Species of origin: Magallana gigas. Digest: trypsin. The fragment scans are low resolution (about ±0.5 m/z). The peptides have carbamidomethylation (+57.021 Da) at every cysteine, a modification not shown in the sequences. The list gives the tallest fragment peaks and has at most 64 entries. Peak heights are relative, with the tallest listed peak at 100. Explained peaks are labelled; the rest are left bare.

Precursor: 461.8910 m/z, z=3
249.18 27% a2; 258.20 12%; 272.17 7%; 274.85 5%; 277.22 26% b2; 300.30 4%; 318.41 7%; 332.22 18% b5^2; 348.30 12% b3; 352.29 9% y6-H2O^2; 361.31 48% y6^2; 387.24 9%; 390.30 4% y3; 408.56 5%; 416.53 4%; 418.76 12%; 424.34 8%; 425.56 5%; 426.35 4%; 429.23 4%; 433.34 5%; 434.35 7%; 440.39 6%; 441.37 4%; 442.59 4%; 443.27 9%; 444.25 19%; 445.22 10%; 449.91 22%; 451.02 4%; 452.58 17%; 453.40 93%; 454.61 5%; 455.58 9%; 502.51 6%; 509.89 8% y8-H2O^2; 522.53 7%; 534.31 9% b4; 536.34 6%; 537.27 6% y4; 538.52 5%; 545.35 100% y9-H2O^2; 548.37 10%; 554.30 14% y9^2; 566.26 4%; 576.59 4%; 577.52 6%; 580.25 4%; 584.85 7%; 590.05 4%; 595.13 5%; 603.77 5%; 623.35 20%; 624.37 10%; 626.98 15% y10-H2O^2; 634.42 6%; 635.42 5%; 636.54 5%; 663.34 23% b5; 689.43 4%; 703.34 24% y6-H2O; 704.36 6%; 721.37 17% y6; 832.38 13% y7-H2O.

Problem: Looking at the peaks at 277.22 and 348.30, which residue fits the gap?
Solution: The gap amounts to 71.08; the matching residue is alanine (A) at residue mass 71.04.

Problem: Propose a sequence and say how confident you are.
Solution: LYAWEPSFQDK [0.99]

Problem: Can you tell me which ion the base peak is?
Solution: The signal at m/z 545.35 corresponds to y9-H2O^2, namely the last 9 residues (AWEPSFQDK), charge 2+ after loss of water.